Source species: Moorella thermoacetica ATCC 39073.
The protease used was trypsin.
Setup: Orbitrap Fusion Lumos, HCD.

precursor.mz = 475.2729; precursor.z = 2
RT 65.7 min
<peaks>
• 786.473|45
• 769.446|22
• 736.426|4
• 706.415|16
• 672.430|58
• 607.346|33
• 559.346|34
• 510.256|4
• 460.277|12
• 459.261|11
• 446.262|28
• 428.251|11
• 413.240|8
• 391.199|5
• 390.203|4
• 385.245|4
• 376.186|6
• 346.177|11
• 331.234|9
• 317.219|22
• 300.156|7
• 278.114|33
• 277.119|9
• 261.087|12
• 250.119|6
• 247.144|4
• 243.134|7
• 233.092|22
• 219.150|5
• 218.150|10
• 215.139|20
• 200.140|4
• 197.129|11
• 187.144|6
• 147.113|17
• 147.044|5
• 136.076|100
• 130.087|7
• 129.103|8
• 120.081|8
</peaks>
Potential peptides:
  YNLLEGIK, probability 99%
Chemical formula: C44H72N10O13 | Explained intensity: 69% | Bond coverage: 6 of 7 | Source protein: Pyruvate:ferredoxin oxidoreductase (Moth_0064, Q2RMD6) | Organism: Moorella thermoacetica | Measured neutral mass: 948.531 Da
Labelled peaks: 136.076 Y immonium | 672.430 y6 | 786.473 y7 | 559.346 y5 | 278.114 b2 | 446.262 y4 | 769.446 y7-NH3 | 317.219 y3 | 215.139 internal-LE-CO | 147.113 y1 | 261.087 b2-NH3 | 428.251 y4-H2O | 413.240 internal-LLEG | 129.103 y1-H2O | 300.156 internal-LEG | 243.134 internal-LE | 130.087 y1-NH3 | 250.119 a2 | 391.199 b3